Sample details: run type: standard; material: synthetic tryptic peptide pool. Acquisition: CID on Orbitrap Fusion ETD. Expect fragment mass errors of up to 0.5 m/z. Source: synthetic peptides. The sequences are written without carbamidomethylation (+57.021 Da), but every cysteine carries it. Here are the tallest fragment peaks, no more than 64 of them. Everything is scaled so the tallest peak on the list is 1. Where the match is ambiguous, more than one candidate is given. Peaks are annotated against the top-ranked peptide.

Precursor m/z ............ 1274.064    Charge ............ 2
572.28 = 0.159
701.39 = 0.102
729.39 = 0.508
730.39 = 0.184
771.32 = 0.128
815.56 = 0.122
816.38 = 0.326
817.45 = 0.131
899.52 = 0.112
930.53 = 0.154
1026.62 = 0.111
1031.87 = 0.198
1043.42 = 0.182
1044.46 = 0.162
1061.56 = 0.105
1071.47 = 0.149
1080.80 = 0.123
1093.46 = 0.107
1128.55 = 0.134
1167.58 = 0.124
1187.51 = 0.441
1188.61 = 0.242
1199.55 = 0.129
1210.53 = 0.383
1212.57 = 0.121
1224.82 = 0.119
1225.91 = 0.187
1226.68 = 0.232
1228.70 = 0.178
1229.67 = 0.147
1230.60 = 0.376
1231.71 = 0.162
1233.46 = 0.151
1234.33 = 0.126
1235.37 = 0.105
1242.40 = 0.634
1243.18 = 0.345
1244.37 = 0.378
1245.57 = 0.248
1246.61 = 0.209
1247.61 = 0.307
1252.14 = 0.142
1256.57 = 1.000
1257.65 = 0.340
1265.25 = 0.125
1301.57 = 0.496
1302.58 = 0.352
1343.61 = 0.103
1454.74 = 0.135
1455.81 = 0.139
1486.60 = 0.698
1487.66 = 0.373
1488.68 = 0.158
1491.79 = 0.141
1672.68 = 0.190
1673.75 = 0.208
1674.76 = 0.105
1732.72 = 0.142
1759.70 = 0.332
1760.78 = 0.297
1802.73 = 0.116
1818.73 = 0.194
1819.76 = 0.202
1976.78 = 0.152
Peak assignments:
y(15): 1486.60
y(7): 729.39
y(13): 1301.57
y(11): 1187.51
y(12): 1244.37
y(15) isotope: 1487.66
y(13) isotope: 1302.58
y(17): 1759.70
y(8): 816.38
y(17) isotope: 1760.78
y(11) isotope: 1188.61
b(11): 1246.61
y(16) isotope: 1673.75
b(17) isotope: 1819.76
b(17): 1818.73
y(16): 1672.68
y(7) isotope: 730.39
b(9)-H2O: 1043.42
b(11)-H2O: 1228.70
y(9): 930.53
b(11)-H2O isotope: 1229.67
y(8) isotope: 817.45
y(23)-H2O^2: 1199.55
b(7)-NH3: 771.32
prec-H2O^2: 1265.25
b(9): 1061.56
b(13)-NH3: 1343.61
Suggested sequence: MAANWTLSWGQGGPCNSPGSDTPR
P(correct): 0.90
Modifications: only the fixed ones | Chemical formula: C107H159N33O36S2 | Share of listed intensity explained: 48% | Bonds covered: 9 of 23